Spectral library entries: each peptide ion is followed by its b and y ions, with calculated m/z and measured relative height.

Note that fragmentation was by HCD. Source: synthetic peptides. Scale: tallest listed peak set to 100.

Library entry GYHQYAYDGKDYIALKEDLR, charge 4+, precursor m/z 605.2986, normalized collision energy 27
288.203 ... 100 y2
330.687 ... 13 y5++
358.151 ... 13 b3
474.265 ... 60 y12+++
486.210 ... 7 b4
532.273 ... 27 y4
618.335 ... 20 y10++
644.995 ... 13 y16+++
660.367 ... 20 y5
687.681 ... 13 y17+++
710.893 ... 13 y12++
710.997 ... 60 b18+++
720.310 ... 20 b6
731.307 ... 7 b12++
733.367 ... 20 y18+++
768.407 ... 20 y13++
823.368 ... 13 b14++
849.938 ... 7 y14++
879.910 ... 13 b15++
998.400 ... 13 b8

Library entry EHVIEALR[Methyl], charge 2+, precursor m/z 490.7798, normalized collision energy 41
189.135 ... 60 y1
267.109 ... 100 b2
302.219 ... 4 y2
366.177 ... 21 b3
373.256 ... 26 y3
426.259 ... 2 y7++
502.298 ... 18 y4
615.382 ... 43 y5
714.451 ... 29 y6

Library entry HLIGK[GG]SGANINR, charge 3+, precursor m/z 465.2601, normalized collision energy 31
175.119 ... 17 y1
251.150 ... 93 b2
289.162 ... 30 y2
332.200 ... 10 b5++
364.234 ... 26 b3
375.716 ... 11 b6++
402.246 ... 40 y3
404.227 ... 2 b7++
421.256 ... 18 b4
439.746 ... 4 b8++
487.262 ... 13 y8++
515.773 ... 15 y9++
516.289 ... 92 y4
553.309 ... 3 b10++
572.315 ... 14 y10++
587.326 ... 51 y5
644.347 ... 92 y6
663.394 ... 8 b5
731.379 ... 100 y7
750.426 ... 4 b6
973.517 ... 5 y8
1030.539 ... 9 y9

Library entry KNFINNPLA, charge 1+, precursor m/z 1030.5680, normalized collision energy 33
203.139 ... 10 y2
243.145 ... 32 b2
300.192 ... 79 y3
390.214 ... 43 b3
414.235 ... 24 y4
503.298 ... 70 b4
617.341 ... 79 b5
731.383 ... 100 b6
828.436 ... 17 b7
941.520 ... 38 b8

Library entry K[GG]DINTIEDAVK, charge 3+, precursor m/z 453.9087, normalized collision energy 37
147.113 ... 100 y1
159.113 ... 5 y3++
246.181 ... 31 y2
317.218 ... 35 y3
358.172 ... 43 b2
432.245 ... 85 y4
471.256 ... 32 b3
561.288 ... 99 y5
585.299 ... 19 b4
674.372 ... 21 y6
686.347 ... 23 b5
775.420 ... 10 y7